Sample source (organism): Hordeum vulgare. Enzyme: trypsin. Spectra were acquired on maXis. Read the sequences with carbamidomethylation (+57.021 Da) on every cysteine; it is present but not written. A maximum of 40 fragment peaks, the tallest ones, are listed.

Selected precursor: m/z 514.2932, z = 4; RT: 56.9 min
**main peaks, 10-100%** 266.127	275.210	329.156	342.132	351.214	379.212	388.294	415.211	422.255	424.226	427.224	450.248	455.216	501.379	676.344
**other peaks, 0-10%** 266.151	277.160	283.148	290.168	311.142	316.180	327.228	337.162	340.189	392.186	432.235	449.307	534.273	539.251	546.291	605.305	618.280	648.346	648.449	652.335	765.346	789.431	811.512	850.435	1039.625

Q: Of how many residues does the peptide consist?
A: 18 residues in total.

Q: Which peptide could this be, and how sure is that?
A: AHGLAPEIPEDLYFLIKK - very high, 99%

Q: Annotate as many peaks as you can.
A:
y2: 275.210
y3: 388.294
y4: 501.379
y5: 648.449
y6: 811.512
y8: 1039.625
b3: 266.127
b4: 379.212
b5: 450.248
b7: 676.344
b8: 789.431
b5-H2O: 432.235
a4: 351.214
a5: 422.255
a7: 648.346
int(YF-CO): 283.148
int(YF): 311.142
int(PEI): 340.189
int(PED): 342.132
int(DLY): 392.186
int(LYF): 424.226
int(IPED): 455.216
int(DLYF): 539.251
int(PEDLY): 618.280
int(PEDLYF): 765.346

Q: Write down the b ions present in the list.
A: b3, b4, b5, b7 and b8.

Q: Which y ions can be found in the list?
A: y2, y3, y4, y5, y6 and y8.

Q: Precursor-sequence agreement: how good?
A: Compared with the calculated m/z (514.2885), the error amounts to +9.2 ppm.

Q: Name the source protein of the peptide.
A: Predicted protein (F2CVF1), residues 77 to 94; the same sequence is also encoded elsewhere (other genes: 1).